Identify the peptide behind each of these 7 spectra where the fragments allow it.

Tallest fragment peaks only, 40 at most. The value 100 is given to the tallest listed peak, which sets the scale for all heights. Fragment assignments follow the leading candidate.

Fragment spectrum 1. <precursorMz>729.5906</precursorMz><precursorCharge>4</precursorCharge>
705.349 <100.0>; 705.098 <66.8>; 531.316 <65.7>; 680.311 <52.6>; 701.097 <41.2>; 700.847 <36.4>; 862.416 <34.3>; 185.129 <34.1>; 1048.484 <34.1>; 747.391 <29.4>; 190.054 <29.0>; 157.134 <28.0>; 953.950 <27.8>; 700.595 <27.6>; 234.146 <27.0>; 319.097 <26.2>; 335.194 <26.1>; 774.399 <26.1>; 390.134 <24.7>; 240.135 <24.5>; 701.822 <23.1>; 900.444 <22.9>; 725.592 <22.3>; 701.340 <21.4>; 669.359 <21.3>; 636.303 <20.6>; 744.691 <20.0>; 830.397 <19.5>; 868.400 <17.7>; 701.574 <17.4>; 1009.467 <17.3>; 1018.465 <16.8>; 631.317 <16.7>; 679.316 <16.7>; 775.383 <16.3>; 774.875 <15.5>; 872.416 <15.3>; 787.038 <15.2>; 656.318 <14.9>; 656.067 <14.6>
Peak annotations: none
Possible identities: unknown

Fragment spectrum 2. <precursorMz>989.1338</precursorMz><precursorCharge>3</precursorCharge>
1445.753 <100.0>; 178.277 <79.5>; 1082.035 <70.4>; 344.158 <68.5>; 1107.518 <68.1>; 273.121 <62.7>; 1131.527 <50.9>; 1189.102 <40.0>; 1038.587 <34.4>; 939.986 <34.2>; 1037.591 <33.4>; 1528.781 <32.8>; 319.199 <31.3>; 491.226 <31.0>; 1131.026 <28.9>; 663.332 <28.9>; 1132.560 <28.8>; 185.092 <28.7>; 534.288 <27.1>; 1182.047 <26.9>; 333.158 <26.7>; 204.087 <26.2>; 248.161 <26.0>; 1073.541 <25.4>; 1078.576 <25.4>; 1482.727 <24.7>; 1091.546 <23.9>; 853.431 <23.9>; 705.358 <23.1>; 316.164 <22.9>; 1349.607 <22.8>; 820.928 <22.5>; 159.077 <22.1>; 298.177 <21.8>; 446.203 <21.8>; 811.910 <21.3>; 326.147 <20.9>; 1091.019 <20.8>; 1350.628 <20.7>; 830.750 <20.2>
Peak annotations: 248.161 -> y2 +TK; 319.199 -> y3 +A; 534.288 -> y5 +SQ; 663.332 -> y6 +E; 1107.518 -> y10; 1445.753 -> y13 +PLK; 1131.026 -> y19^2; 159.077 -> b2 +SA; 273.121 -> b3 +N; 344.158 -> b4 +A; 491.226 -> b5 +F; 705.358 -> b7 +LT; 1528.781 -> y14-98; 1082.035 -> y19-98^2; 1132.560 -> y20-98^2; 1189.102 -> y21-98^2; 326.147 -> b4-18; 1350.628 -> b24-18^2; 316.164 -> a4; 185.092 -> internal PS; 333.158 -> internal NAF; 1131.527 -> y19^2 13C
Possible identities:
* SANAFLTPSYTWT[Phospho]PLKTEVDESQATK (0.80)
* SANAFLTPS[Phospho]YTWTPLKTEVDESQATK (0.10)
* SANAFLTPSYT[Phospho]WTPLKTEVDESQATK (0.05)
Same sequence; the site is what is uncertain.

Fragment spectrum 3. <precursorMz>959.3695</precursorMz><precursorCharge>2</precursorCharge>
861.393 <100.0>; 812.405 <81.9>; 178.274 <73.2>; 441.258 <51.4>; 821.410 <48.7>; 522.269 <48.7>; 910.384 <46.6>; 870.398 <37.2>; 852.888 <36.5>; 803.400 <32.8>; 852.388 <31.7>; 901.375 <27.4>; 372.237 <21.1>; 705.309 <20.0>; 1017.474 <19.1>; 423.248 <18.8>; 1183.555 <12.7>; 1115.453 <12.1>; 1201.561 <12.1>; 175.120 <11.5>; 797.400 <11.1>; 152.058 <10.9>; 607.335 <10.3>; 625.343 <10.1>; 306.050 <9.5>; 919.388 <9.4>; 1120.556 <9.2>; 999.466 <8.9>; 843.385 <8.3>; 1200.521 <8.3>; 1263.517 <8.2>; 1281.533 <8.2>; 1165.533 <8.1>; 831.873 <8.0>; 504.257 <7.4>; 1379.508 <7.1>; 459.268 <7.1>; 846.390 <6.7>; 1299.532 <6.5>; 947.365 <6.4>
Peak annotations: none
Possible identities: unassigned

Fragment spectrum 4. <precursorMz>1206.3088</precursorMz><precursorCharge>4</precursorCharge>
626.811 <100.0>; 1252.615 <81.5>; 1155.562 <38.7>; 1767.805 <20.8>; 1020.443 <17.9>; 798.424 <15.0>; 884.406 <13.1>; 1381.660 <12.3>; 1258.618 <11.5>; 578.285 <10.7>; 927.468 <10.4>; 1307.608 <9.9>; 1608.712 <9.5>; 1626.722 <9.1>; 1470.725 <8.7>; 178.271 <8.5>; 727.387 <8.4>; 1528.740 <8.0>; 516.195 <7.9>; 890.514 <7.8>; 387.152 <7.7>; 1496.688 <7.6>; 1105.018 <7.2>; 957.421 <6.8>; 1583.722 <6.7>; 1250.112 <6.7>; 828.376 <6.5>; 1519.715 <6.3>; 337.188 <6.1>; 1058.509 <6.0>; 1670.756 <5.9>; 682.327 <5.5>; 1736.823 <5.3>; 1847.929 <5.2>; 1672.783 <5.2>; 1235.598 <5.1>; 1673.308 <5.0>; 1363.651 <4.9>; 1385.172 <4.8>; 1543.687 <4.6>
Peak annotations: none
Possible identities: unknown

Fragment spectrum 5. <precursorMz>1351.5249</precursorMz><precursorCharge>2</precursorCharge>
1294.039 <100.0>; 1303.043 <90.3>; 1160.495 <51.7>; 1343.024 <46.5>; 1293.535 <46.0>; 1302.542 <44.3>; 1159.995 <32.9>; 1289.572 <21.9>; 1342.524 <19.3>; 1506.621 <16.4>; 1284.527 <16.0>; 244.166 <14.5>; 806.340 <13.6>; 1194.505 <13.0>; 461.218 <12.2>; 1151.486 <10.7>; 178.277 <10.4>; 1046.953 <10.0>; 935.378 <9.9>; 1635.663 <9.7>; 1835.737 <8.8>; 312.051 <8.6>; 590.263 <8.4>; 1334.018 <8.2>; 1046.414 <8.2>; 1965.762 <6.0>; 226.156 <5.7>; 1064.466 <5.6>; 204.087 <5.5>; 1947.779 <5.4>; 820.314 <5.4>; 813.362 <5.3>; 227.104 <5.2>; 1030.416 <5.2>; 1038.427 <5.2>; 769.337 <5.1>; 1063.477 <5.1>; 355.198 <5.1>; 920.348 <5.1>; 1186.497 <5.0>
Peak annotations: 244.166 -> y2 +PK; 461.218 -> y4 +GC[Carbamidomethyl]; 590.263 -> y5 +E; 806.340 -> y7 +SE; 935.378 -> y8 +E; 1063.477 -> y9 +K; 1289.572 -> y11 +PE; 1506.621 -> y13 +GC[Carbamidomethyl]; 1635.663 -> y14 +E; 1835.737 -> y16 +AE; 1046.953 -> y18^2 +KE; 1159.995 -> y20^2 +PE; 226.156 -> y2-18; 1947.779 -> y17-17; 1038.427 -> y18-17^2; 1151.486 -> y20-17^2; 1194.505 -> y21-98^2; 769.337 -> b7-98; 920.348 -> b8-18; 1965.762 -> b17-18; 1302.542 -> parent-98^2; 1342.524 -> parent-18^2; 1343.024 -> parent-17^2; 227.104 -> internal PE; 355.198 -> internal PEK; 1064.466 -> y9 13C; 1160.495 -> y20^2 13C; 1303.043 -> parent-98^2 13C
Possible identities:
* ESS[Phospho]PEKEAEEGC[Carbamidomethyl]PEKESEEGC[Carbamidomethyl]PK (0.90)
* ES[Phospho]SPEKEAEEGC[Carbamidomethyl]PEKESEEGC[Carbamidomethyl]PK (0.05)
Same sequence; the site is what is uncertain.
Elemental formula: C104H165N28O50PS2
Mass error: -2.1 ppm
Explained intensity: 69%

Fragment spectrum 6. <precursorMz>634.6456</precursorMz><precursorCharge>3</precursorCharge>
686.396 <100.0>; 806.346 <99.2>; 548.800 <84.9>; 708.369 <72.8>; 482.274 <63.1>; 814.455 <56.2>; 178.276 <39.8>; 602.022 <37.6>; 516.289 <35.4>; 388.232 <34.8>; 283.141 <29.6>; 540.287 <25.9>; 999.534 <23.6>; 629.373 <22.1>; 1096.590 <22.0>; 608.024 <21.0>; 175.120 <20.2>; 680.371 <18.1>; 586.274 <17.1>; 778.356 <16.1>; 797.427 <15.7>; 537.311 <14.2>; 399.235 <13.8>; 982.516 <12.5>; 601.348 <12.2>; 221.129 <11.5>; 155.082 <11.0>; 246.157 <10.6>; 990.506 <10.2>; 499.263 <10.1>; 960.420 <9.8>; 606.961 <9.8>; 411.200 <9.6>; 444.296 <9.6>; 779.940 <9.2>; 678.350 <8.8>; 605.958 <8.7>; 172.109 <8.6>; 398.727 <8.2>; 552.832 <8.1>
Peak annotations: 175.120 -> y1 +R; 246.157 -> y2 +A; 388.232 -> y4 +AA; 516.289 -> y5 +Q; 629.373 -> y6 +L; 686.396 -> y7 +G; 814.455 -> y8 +Q; 999.534 -> y10 +GQ; 1096.590 -> y11 +P; 548.800 -> y11^2; 399.235 -> b3 +RLE; 806.346 -> b6 +T[Phospho]PE; 960.420 -> b8 +PG; 499.263 -> y5-17; 797.427 -> y8-17; 982.516 -> y10-17; 540.287 -> y11-17^2; 482.274 -> b4-98; 708.369 -> b6-98; 990.506 -> b9-98; 778.356 -> a6; 155.082 -> internal PG; 283.141 -> internal PGQ; 411.200 -> internal PGQQ
Possible identities:
* RLET[Phospho]PEPGQQGLQAAAR (0.99)
Elemental formula: C76H129N26O29P
Mass error: -0.4 ppm
Explained intensity: 77%

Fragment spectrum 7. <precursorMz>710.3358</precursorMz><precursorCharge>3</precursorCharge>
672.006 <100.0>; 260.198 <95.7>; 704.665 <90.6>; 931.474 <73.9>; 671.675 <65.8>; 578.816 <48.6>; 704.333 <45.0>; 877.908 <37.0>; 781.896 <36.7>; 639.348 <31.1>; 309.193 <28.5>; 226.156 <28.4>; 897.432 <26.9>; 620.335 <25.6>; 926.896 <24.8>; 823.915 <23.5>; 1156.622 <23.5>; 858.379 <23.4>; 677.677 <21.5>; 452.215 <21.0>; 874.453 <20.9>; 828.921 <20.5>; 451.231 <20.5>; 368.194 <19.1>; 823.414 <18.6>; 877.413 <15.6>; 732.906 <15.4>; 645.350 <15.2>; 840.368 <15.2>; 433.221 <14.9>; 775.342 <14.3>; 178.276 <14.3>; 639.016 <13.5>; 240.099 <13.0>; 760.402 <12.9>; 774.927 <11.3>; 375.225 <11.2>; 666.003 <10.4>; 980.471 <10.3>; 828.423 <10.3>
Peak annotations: none
Possible identities: none found

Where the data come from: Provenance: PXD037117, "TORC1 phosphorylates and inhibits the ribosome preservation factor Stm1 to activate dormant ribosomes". The study covers Saccharomyces cerevisiae and Homo sapiens. MS instrument: Orbitrap Fusion Lumos.